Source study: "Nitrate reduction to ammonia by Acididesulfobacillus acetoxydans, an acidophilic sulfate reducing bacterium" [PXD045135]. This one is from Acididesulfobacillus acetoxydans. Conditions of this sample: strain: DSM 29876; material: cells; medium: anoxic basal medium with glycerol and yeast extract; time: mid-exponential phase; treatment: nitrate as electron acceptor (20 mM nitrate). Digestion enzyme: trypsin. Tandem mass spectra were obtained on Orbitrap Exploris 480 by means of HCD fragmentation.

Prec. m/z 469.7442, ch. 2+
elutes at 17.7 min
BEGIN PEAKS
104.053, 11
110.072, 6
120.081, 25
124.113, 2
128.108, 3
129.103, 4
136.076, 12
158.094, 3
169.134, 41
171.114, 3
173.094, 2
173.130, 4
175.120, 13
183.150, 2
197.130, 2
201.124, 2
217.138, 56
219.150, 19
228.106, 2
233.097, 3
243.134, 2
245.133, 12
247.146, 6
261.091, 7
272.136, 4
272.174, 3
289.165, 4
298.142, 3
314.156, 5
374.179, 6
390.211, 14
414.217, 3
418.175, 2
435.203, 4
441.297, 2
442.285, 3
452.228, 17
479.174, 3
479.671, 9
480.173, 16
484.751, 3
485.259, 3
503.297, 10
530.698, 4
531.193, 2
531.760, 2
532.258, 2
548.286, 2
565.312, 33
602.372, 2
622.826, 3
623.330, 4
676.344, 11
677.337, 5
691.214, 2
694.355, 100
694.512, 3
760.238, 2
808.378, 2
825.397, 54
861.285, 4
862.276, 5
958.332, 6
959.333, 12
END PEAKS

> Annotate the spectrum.
ion	m/z
y1	175.120
y2	289.165
y3	452.228
y4	565.312
y5	694.355
y6	825.397
b2	245.133
b3	374.179
y1-NH3	158.094
y2-NH3	272.136
y3-NH3	435.203
y4-NH3	548.286
y5-H2O	676.344
y6-NH3	808.378
a2	217.138
int(ME-CO)	233.097
int(EL)	243.134
int(ME)	261.091
imm M	104.053
imm Y	136.076

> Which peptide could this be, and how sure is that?
IMELYNR
Assignment confidence: very strong

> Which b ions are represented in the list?
b2 and b3.

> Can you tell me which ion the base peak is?
The m/z 694.355 peak is y5, meaning the last 5 residues (ELYNR), charge 1+.

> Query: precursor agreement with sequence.
The calculated m/z comes out at 469.7418, for an error of +5.0 ppm.

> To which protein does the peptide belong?
Alpha-1,4 glucan phosphorylase (DEACI_0807, A0A8S0WQQ2), residues 557 to 563.